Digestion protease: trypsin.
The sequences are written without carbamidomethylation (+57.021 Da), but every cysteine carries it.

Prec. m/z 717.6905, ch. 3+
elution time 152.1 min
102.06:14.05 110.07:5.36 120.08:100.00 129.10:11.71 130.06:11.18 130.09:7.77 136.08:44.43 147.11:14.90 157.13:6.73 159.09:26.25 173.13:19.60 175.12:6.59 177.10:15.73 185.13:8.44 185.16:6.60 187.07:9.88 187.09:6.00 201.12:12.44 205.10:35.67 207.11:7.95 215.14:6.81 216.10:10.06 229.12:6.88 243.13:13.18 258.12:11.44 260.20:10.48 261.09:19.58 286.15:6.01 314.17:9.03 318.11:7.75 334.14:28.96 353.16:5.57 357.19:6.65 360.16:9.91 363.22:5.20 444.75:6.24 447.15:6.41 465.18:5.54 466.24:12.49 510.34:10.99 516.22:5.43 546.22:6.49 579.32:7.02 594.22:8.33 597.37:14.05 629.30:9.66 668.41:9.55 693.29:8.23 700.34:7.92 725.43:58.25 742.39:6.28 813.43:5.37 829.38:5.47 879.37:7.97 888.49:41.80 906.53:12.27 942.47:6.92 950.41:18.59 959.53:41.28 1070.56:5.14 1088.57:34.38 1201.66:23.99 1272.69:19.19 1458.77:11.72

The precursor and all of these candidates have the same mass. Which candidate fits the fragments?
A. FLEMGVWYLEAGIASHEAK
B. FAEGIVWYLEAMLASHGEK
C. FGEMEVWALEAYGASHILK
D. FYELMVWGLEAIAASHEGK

Candidate C. Matched b and y ions per candidate: 1 for A, 1 for B, 21 for C and 1 for D.

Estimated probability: 99%
Interpreted peaks: immonium E 102.06, immonium H 110.07, immonium F 120.08, y1-H2O 129.10, y1-NH3 130.09, immonium Y 136.08, y1 147.11, internal-AL-CO 157.13, immonium W 159.09, a2 177.10, internal-AL 185.13, internal-GE 187.07, b2-H2O 187.09, internal-EV-CO 201.12, b2 205.10, internal-LE-CO 215.14, internal-GAS 216.10, internal-EV 229.12, internal-LE 243.13, internal-WA 258.12, y2 260.20, internal-EM 261.09, internal-VW 286.15, internal-ALE 314.17, internal-GEM 318.11, b3 334.14, internal-GASH 353.16, internal-VWA 357.19, internal-MEV 360.16, y7++ 363.22, y8++ 444.75, internal-GEME 447.15, b4 465.18, y4 510.34, b5 594.22, y5 597.37, y6 668.41, b6 693.29, y7 725.43, b7 879.37, y8 888.49, b8 950.41, y9 959.53, y10-H2O 1070.56, y10 1088.57, y11 1201.66, y12 1272.69, y13 1458.77